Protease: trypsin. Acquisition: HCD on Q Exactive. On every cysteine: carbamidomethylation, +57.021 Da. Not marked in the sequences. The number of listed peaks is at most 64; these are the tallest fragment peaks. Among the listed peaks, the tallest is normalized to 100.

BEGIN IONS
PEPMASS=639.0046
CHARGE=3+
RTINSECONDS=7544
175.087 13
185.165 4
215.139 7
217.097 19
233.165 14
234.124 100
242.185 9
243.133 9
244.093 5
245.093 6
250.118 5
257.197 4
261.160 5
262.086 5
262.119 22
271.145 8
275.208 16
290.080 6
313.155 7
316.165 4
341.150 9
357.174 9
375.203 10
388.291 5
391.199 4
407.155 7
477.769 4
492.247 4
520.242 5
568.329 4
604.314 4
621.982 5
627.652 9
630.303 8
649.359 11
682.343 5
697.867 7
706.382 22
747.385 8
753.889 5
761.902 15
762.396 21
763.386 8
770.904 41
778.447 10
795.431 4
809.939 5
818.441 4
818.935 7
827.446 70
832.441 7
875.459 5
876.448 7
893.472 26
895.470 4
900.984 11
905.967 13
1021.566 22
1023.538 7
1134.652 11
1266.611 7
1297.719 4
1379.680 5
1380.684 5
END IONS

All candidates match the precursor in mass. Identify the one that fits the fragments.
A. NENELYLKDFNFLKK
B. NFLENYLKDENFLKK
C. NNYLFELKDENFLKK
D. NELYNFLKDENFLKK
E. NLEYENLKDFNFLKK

It's B: NFLENYLKDENFLKK.

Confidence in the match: 99%
Identified fragments: 215.14 is LE-28 internal | 233.17 is FL-28 internal | 234.12 is a2 | 242.19 is LK internal | 243.13 is LE internal | 244.09 is EN internal | 245.09 is b2-17 | 257.20 is y2-18 | 261.16 is FL internal | 262.12 is b2 | 275.21 is y2 | 357.17 is LEN internal | 375.20 is b3 | 388.29 is y3 | 391.20 is NYL internal | 407.16 is ENY internal | 520.24 is LENY internal | 649.36 is y10^2 | 697.87 is y11-17^2 | 706.38 is y11^2 | 761.90 is y12-18^2 | 762.40 is y12-17^2 | 770.90 is y12^2 | 778.45 is y6 | 818.44 is y13-18^2 | 818.94 is y13-17^2 | 827.45 is y13^2 | 875.46 is y7-18 | 876.45 is y7-17 | 893.47 is y7 | 900.98 is y14^2 | 1021.57 is y8 | 1134.65 is y9 | 1266.61 is b10 | 1297.72 is y10